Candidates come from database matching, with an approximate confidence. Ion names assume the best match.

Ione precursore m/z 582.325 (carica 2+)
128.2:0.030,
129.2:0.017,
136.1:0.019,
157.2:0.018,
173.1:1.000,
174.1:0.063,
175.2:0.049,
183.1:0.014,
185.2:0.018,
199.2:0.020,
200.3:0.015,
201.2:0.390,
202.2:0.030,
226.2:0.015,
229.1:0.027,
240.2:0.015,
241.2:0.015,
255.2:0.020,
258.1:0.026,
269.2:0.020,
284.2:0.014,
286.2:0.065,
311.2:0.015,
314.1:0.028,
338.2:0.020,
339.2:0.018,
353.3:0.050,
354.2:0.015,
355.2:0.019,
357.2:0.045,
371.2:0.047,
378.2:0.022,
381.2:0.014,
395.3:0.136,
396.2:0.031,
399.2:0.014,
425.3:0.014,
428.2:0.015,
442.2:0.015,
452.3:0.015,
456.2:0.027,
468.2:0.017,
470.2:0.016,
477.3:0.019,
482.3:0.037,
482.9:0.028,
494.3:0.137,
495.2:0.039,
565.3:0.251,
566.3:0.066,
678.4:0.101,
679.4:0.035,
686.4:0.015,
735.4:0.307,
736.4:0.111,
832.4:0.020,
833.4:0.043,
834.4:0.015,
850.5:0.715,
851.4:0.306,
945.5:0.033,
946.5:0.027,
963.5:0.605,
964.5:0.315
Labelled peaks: [(175.2, "y1"), (338.2, "y2"), (395.3, "y3"), (494.3, "y4"), (565.3, "y5"), (678.4, "y6"), (735.4, "y7"), (850.5, "y8"), (963.5, "y9"), (482.3, "y9^2"), (201.2, "b2"), (314.1, "b3"), (378.2, "y3-NH3"), (832.4, "y8-H2O"), (833.4, "y8-NH3"), (945.5, "y9-H2O"), (173.1, "a2"), (286.2, "a3"), (396.2, "y3 M+1"), (495.2, "y4 M+1"), (566.3, "y5 M+1"), (679.4, "y6 M+1"), (736.4, "y7 M+1"), (834.4, "y8-NH3 M+1"), (851.4, "y8 M+1"), (964.5, "y9 M+1")]
Ranking:
#1 SILN[Deamidated]GLAVGYR	very strong
Modified residues: deamidation on N4; Formula: C52H86N14O16; Calculated mass: 1162.6346 Da; Matched intensity: 85%; Backbone bonds with an ion: 9 of 10; Residues whose order the peaks leave open: S1-I2

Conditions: Biological source: Plasmodium berghei anka. Experimental condition: strain: ANKA. Fragment masses are of low resolution, good to about 0.5 m/z.